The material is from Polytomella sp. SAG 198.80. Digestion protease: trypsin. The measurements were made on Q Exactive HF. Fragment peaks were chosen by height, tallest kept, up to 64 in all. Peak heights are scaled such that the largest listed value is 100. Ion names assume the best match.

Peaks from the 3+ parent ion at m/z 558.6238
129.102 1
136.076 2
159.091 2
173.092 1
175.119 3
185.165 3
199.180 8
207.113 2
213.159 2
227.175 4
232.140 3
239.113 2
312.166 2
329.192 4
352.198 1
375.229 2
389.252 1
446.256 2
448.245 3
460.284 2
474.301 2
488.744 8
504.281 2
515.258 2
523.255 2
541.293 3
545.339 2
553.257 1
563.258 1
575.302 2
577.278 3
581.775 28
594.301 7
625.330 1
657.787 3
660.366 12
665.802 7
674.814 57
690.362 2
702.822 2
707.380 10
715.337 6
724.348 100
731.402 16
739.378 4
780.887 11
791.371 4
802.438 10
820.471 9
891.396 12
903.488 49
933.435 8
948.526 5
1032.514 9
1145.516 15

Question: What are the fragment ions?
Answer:
175.12 y1
448.25 y4
488.74 y8(2+)
581.78 y10(2+)
674.81 y11(2+)
724.35 y12(2+)
780.89 y13(2+)
227.18 b2
1145.52 y10-17
665.80 y11-18(2+)
715.34 y12-18(2+)
199.18 a2
173.09 internal-AT
185.17 internal-IV-28
213.16 internal-IV
159.09 W immonium

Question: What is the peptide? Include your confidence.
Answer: LIVWGENREEATTR
Conf.: 0.99
Other candidates: none

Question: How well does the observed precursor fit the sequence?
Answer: The error is -2.2 ppm, given a calculated m/z of 558.6250.

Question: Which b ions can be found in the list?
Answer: b2.